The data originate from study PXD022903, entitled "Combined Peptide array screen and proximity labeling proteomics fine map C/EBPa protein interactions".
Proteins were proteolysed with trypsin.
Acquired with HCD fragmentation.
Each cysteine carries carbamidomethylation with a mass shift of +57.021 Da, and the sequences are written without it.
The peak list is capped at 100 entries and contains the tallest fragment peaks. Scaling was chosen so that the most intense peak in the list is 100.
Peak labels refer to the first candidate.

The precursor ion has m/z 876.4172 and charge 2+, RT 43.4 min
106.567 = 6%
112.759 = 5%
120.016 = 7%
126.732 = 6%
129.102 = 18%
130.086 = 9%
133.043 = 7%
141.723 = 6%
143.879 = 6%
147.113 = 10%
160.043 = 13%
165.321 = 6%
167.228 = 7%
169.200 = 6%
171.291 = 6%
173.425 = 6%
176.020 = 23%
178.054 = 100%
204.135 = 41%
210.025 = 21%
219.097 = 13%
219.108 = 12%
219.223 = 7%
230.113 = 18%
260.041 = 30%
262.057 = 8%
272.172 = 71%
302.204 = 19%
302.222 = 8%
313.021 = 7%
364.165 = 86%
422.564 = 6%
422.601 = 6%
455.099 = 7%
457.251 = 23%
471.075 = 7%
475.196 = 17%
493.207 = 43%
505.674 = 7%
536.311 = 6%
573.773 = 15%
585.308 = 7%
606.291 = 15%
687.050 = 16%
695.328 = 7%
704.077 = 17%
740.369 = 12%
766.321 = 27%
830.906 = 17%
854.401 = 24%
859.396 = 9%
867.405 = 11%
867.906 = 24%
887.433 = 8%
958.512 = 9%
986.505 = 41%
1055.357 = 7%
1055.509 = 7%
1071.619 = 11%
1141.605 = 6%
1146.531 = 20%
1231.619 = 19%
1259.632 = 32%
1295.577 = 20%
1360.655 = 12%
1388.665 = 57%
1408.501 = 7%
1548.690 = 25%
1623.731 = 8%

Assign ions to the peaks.
y3 364.165 | b12 1388.665 | y4 493.207 | y2 204.135 | b9 986.505 | y6 766.321 | b13 1548.690 | p-NH3++ 867.906 | b4 457.251 | y11 1295.577 | b10 1146.531 | y1-H2O 129.102 | b2 230.113 | y4-H2O 475.196 | b10++ 573.773 | y5 606.291 | b7 740.369 | p-H2O++ 867.405 | y1 147.113 | y1-NH3 130.086 | a9 958.512 | b8 887.433 | immonium C(cam) 133.043

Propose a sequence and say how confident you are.
TQARPGEFVCIECGK
Conf.: secure